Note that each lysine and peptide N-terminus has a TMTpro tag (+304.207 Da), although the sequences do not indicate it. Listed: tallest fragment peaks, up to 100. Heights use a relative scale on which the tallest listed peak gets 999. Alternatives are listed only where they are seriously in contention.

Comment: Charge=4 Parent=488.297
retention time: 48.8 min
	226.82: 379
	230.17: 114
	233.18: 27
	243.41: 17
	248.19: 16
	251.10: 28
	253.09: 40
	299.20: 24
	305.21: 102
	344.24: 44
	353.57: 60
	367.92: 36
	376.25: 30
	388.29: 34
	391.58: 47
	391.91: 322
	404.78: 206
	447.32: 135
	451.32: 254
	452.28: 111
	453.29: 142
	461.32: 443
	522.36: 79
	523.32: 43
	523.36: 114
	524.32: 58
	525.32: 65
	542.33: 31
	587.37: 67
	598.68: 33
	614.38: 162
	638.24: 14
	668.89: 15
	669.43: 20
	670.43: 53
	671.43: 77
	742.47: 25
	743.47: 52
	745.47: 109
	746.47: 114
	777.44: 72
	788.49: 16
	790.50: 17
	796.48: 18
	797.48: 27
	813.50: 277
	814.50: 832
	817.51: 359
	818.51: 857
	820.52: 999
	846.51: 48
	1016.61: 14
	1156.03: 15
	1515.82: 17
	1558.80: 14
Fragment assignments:
305.21: intact tag
353.57: b4^3
376.25: b1
391.91: b5^3
404.78: b2^2
451.32: y1
461.32: b3^2
587.37: b5^2
614.38: y2
668.89: b6^2
777.44: y3
Peptide call: AKLHDYYK
Reliability: 0.99
Mods: only the fixed ones
Elemental formula: C73[13C]21H147N15[15N]6O22
Theoretical neutral mass: 1949.1556 Da
Explained intensity: 24%
Precursor neutral mass: 1949.159 Da

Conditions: Protein digestion was performed with trypsin. Acquisition was done on Orbitrap Fusion Lumos.